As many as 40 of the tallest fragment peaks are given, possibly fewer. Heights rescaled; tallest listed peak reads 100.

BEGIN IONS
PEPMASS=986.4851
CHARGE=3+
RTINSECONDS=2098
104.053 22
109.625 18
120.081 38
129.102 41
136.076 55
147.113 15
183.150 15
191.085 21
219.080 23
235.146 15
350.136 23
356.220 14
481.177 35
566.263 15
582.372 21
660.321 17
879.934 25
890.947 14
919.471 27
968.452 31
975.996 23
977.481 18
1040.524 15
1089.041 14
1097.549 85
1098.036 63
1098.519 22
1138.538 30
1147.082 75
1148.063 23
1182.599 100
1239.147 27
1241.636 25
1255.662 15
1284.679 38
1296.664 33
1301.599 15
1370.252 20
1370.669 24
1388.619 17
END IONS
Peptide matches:
- MSFDLAVNELGGHSLMMNEGEIHLGKK (prob. 0.99)
Mods: none
Molecular formula: C127H205N35O40S3
Theoretical neutral mass: 2956.4245 Da
Precursor error: +3.0 ppm
Share of listed intensity explained: 57%
Bond coverage: 13 of 26
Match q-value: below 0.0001
Organism: Methanococcus maripaludis
Explained peaks: imm(M) 104.053, imm(F) 120.081, y1-H2O 129.102, y1 147.113, a2 191.085, b2 219.080, SFD internal 350.136, b4 481.177, y5 582.372, y16 2+ 890.947, y17 2+ 919.471, y18 2+ 975.996, y19 2+ 1040.524, y20-NH3 2+ 1089.041, y20 2+ 1097.549, y21 2+ 1147.082, y22 2+ 1182.599, y23 2+ 1239.147, y11 1255.662, y24 2+ 1296.664

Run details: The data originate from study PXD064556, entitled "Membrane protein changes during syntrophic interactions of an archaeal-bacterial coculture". The study's record names Nitratidesulfovibrio vulgaris str. Hildenborough and Methanococcus maripaludis S2. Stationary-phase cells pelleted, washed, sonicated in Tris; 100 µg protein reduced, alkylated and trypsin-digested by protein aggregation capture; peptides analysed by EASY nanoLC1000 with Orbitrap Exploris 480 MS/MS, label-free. Sample conditions: treatment: monoculture; material: whole cells; medium: CCMA medium, anaerobic, 37 °C; time: stationary phase. Protein cleavage by trypsin. Setup: Orbitrap Exploris 480, HCD.